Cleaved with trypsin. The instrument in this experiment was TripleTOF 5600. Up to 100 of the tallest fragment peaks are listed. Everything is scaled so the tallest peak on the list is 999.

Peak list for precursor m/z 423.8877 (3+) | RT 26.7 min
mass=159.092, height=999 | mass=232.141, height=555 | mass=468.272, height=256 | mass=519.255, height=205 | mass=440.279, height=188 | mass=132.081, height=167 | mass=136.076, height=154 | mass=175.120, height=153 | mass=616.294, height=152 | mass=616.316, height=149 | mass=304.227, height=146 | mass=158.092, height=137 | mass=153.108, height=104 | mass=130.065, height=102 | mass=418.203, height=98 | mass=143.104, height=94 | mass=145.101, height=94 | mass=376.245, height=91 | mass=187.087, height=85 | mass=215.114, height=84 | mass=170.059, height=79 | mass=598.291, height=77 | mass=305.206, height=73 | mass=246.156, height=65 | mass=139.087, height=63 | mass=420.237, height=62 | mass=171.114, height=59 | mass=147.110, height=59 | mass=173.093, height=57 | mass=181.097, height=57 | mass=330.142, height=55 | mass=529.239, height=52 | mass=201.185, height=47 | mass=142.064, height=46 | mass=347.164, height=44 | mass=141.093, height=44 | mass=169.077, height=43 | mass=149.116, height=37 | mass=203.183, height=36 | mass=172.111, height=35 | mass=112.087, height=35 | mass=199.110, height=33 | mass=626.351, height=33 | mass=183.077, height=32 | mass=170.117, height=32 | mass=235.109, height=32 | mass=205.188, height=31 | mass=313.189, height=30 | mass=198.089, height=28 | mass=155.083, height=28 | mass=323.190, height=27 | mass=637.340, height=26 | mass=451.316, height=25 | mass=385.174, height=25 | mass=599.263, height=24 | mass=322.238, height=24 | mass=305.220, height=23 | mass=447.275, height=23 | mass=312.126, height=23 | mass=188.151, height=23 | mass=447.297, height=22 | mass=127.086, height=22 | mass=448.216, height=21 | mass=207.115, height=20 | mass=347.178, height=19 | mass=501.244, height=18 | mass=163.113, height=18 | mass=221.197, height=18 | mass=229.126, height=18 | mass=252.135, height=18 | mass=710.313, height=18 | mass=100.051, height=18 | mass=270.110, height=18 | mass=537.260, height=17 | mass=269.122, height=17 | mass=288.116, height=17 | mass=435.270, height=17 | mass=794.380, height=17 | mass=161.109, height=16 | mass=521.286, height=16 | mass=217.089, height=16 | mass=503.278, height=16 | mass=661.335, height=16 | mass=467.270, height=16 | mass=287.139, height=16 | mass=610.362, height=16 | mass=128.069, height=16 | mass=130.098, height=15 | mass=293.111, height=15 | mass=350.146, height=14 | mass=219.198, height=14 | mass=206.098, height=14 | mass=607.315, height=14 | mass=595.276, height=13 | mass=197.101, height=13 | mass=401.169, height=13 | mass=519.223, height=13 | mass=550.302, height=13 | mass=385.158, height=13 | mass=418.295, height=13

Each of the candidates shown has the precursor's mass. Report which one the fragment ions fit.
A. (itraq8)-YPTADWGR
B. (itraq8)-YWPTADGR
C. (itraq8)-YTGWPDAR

B fits best. Number of matched b and y ions: 3 for A, 7 for B and 5 for C.

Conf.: secure, 99%
Assigned peaks:
  112.09 immonium R-17
  136.08 immonium Y
  155.08 int. TA-18
  158.09 y1-17
  159.09 immonium W
  171.11 int. PT-28
  173.09 int. TA
  175.12 y1
  181.10 int. PT-18
  199.11 int. PT
  215.11 y2-17
  232.14 y2
  330.14 y3-17
  347.16 y3
  385.17 int. PTAD
  418.20 y4
  440.28 a1
  468.27 b1
  501.24 y5-18
  519.26 y5
  598.29 y6-18
  616.32 y6
  626.35 a2